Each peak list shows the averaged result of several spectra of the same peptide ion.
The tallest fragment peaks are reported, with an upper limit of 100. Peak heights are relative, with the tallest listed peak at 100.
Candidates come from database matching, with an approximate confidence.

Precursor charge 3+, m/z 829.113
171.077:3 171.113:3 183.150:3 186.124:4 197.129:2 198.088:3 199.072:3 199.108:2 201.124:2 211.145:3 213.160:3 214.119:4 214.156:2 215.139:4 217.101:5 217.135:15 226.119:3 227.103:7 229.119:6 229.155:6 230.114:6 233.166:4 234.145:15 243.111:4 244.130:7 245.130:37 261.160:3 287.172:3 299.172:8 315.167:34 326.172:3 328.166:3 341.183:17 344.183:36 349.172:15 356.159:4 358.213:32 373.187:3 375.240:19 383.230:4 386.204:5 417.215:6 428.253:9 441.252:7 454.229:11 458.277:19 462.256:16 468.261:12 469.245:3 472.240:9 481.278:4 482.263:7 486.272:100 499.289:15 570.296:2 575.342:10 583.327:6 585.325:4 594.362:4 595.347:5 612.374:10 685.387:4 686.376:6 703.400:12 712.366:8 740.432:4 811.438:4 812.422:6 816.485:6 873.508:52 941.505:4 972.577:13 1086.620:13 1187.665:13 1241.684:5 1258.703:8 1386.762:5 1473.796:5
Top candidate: TNVLALQNSASGAATNVGIQILDSK
Posterior probability: 99%
Mods: none
Monoisotopic mass: 2484.3184 Da
Bond coverage: 19 of 24
Stretches of unproven order: T1-V3, N8-S9, G12-A13, S24-K25
Labelled peaks:
y8	873.508
b3	315.167
y4	462.256
y3	349.172
y2	234.145
b5	499.289
y9	972.577
y11	1187.665
y10	1086.620
y6	703.400
b6	612.374
y5	575.342
b4	428.253
y12	1258.703
internal GIQ	299.172
internal AAT	244.130
b5-NH3	482.263
y7	816.485
y6-NH3	686.376
b6-NH3	595.347
y15	1473.796
internal ATNV	386.204
y14	1386.762
y12-NH3	1241.684
b7	740.432
b5-H2O	481.278
y6-H2O	685.387
b6-H2O	594.362
b9	941.505
internal AAT-H2O	226.119
a3	287.172
b2-H2O	198.088
b2-NH3	199.072

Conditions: Organism(s): Escherichia coli. These are HCD spectra.